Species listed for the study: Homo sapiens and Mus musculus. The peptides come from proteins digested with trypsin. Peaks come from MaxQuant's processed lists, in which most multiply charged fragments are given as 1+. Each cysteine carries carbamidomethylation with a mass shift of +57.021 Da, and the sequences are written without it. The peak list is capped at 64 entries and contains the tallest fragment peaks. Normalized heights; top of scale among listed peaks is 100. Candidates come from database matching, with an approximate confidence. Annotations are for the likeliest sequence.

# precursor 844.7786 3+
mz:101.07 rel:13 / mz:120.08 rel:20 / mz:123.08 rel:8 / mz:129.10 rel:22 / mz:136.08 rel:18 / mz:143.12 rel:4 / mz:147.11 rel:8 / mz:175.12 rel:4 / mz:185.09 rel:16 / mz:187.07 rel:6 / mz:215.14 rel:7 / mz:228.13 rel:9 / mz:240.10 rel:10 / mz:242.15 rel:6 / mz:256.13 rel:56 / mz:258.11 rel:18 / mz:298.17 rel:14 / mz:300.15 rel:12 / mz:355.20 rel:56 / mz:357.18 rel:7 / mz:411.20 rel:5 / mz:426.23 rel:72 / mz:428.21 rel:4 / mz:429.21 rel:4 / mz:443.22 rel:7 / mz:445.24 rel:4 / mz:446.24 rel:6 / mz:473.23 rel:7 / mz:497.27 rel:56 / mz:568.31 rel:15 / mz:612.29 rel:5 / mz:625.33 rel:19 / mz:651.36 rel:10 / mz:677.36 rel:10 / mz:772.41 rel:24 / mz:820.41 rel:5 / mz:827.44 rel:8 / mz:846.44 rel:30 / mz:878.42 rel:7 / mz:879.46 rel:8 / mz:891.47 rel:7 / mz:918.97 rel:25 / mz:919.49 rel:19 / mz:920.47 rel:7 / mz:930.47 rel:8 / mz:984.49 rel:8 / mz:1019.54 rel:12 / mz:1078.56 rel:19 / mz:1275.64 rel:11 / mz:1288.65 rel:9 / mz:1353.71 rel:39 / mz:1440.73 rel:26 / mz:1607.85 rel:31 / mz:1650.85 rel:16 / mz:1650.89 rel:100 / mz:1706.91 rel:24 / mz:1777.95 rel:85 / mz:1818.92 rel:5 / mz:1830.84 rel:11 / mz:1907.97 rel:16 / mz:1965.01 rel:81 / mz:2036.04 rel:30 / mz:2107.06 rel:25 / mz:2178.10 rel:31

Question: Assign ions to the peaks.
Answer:
147.11 → y(1)
772.41 → y(7)
1353.71 → y(12)
677.36 → y(12)^2
1440.73 → y(13)
1650.89 → y(15)
918.97 → y(17)^2
1907.97 → y(18)
1965.01 → y(19)
2036.04 → y(20)
2107.06 → y(21)
2178.10 → y(22)
185.09 → b(2)
256.13 → b(3)
355.20 → b(4)
426.23 → b(5)
497.27 → b(6)
568.31 → b(7)
625.33 → b(8)
129.10 → y(1)-H2O
1818.92 → y(17)-H2O
228.13 → a(3)
187.07 → int(GE)
240.10 → int(AGE-H2O)
242.15 → int(AAV)
258.11 → int(AGE)
298.17 → int(PLS)

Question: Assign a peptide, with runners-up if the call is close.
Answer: [Acetyl]-AAAVAAAGAGEPLSPEELLPKAEAEK (99%)